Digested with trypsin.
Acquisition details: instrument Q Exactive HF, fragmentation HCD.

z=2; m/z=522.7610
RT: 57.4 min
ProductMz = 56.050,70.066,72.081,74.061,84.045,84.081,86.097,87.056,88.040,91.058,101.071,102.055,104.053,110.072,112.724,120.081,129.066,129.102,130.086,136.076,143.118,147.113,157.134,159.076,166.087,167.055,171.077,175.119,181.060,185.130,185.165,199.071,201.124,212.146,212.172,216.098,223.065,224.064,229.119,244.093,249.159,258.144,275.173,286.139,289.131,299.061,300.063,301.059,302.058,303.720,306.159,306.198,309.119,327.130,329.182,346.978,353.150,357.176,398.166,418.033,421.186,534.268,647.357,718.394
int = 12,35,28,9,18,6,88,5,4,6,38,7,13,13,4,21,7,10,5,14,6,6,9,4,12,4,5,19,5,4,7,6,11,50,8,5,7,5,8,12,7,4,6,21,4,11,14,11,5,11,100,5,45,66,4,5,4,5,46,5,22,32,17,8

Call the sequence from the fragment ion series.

The precursor m/z of 522.7610 at charge 2+ translates to a neutral mass of 1043.507 Da.

y-ion series, C-terminus onward, starting at 19.018 (water plus a proton):
y1 175.119: +156.101 = R
y2 306.159: +131.040 = M
y3 421.186: +115.027 = D
y4 534.268: +113.082 = L/I
y5 647.357: +113.089 = L/I
y6 718.394: +71.037 = A
Beyond the last y ion, up to the whole peptide (MH+): 326.12 = possibly Y + Y

b-ion series, N-terminus onward, starting at 1.007 (a proton):
b 199.071: +198.064 = a gap, not read here
b 327.130: +128.059 = Q
b 398.166: +71.036 = A

So far the sequence reads [198.064]QALLDMR, with masses in place of the unread parts. Leu and Ile weigh the same, so both are written L.

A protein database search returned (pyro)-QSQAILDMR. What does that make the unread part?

The gap of 198.064 is (pyro)-QS, calculated 198.064.
Total: 1043.507 Da calculated, 1043.507 Da from the precursor.

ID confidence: 99%
Assigned peaks: 84.045 (a1) | 86.097 (imm(L/I)) | 88.040 (imm(D)) | 101.071 (imm(Q)) | 104.053 (imm(M)) | 157.134 (internal AI-CO) | 171.077 (a2) | 175.119 (y1) | 181.060 (b2-H2O) | 185.130 (internal AI) | 199.071 (b2) | 201.124 (internal LD-CO) | 216.098 (internal SQ) | 229.119 (internal LD) | 289.131 (y2-NH3) | 306.159 (y2) | 309.119 (b3-H2O) | 327.130 (b3) | 398.166 (b4) | 421.186 (y3) | 534.268 (y4) | 647.357 (y5) | 718.394 (y6)